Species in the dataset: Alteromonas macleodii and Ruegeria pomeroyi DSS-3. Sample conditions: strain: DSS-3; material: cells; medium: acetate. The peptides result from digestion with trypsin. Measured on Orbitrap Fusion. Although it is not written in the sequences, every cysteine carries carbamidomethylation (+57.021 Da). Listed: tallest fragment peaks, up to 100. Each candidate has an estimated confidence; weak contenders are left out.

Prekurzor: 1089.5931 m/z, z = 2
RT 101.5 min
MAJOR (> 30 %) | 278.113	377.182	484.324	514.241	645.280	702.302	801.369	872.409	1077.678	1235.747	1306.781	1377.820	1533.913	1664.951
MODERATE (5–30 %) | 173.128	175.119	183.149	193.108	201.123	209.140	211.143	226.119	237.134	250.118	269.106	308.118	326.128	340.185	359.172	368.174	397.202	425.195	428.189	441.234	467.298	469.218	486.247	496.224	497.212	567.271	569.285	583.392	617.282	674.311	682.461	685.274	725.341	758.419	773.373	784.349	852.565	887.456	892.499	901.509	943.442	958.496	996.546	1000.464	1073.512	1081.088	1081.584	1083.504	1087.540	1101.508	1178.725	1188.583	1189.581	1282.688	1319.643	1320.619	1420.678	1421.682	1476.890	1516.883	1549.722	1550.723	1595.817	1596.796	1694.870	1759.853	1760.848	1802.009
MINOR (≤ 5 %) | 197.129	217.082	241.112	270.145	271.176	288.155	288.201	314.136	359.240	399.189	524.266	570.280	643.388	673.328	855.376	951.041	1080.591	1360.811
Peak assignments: 175.119 [y1]; 197.129 [int(VP)]; 209.140 [int(VH-CO)]; 226.119 [int(PQ)]; 237.134 [int(VH)]; 241.112 [int(HM-CO)]; 250.118 [a2]; 269.106 [int(HM)]; 271.176 [y2-NH3]; 278.113 [b2]; 288.201 [y2]; 326.128 [int(HMG)]; 359.172 [b3-H2O]; 368.174 [int(VHM)]; 377.182 [b3]; 425.195 [int(VHMG)]; 467.298 [y4-NH3]; 484.324 [y4]; 486.247 [a4]; 497.212 [b4-NH3]; 514.241 [b4]; 583.392 [y5]; 617.282 [a5]; 645.280 [b5]; 674.311 [a6]; 682.461 [y6]; 685.274 [b6-NH3]; 702.302 [b6]; 773.373 [a7]; 784.349 [b7-NH3]; 801.369 [b7]; 852.565 [y8]; 855.376 [b8-NH3]; 872.409 [b8]; 887.456 [b18-H2O++]; 892.499 [y18-H2O++]; 901.509 [y18++]; 943.442 [b9]; 951.041 [y19++]; 1000.464 [b10]; 1073.512 [a11]; 1077.678 [y10]; 1080.591 [prec-H2O++]; 1081.088 [prec-NH3++]; 1081.584 [prec-NH3++ 13C]; 1083.504 [b11-H2O]; 1101.508 [b11]; 1178.725 [y11]; 1235.747 [y12]; 1306.781 [y13]; 1377.820 [y14]; 1476.890 [y15]; 1516.883 [y16-NH3]; 1533.913 [y16]; 1664.951 [y17]; 1694.870 [b17]; 1802.009 [y18]
Possible identities:
* NYVHMGVAAGTPQGLVVPVIR [99%]
Calculated monoisotopic mass: 2177.1779 Da | Mass error: -2.9 ppm | Explained intensity: 78% | Bonds covered: 16 of 20 | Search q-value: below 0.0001 | Protein's organism: Ruegeria pomeroyi | Precursor neutral mass: 2177.172 Da | Order taken from the database: N1-Y2, P12-Q13, G14-L15, P18-V19